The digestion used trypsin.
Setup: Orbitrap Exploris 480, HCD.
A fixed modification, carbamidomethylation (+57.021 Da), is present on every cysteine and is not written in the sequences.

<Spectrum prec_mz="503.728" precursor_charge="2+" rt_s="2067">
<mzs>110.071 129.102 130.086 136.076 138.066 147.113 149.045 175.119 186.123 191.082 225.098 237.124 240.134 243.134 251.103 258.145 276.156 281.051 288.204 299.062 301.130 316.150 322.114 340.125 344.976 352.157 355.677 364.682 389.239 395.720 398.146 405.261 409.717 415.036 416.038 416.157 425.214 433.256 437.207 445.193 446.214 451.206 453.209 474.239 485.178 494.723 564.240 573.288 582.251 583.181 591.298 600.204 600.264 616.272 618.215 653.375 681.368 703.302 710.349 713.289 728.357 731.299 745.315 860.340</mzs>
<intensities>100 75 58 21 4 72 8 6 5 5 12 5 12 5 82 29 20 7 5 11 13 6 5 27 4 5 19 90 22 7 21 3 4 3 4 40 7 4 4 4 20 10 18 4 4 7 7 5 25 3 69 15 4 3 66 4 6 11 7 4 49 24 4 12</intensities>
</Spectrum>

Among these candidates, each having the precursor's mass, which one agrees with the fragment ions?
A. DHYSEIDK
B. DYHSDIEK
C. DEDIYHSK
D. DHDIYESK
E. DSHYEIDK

Option B, DYHSDIEK. Match counts for b and y ions: 6 for A, 11 for B, 3 for C, 3 for D and 5 for E.

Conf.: 99%
Peaks accounted for: 147.113 y1+, 276.156 y2+, 389.239 y3+, 591.298 y5+, 728.357 y6+, 364.682 y6++, 446.214 y7++, 416.157 b3+, 618.215 b5+, 731.299 b6+, 860.340 b7+, 129.102 y1-H2O+, 130.086 y1-NH3+, 258.145 y2-H2O+, 573.288 y5-H2O+, 710.349 y6-H2O+, 355.677 y6-H2O++, 437.207 y7-H2O++, 398.146 b3-H2O+, 485.178 b4-H2O+, 600.204 b5-H2O+, 713.289 b6-H2O+, 251.103 a2+, 703.302 a6+, 494.723 p-H2O++, 225.098 internal-HS, 243.134 internal-IE, 301.130 internal-YH, 316.150 internal-SDI, 322.114 internal-HSD-H2O, 340.125 internal-HSD, 445.193 internal-SDIE, 453.209 internal-HSDI, 110.071 imm H, 136.076 imm Y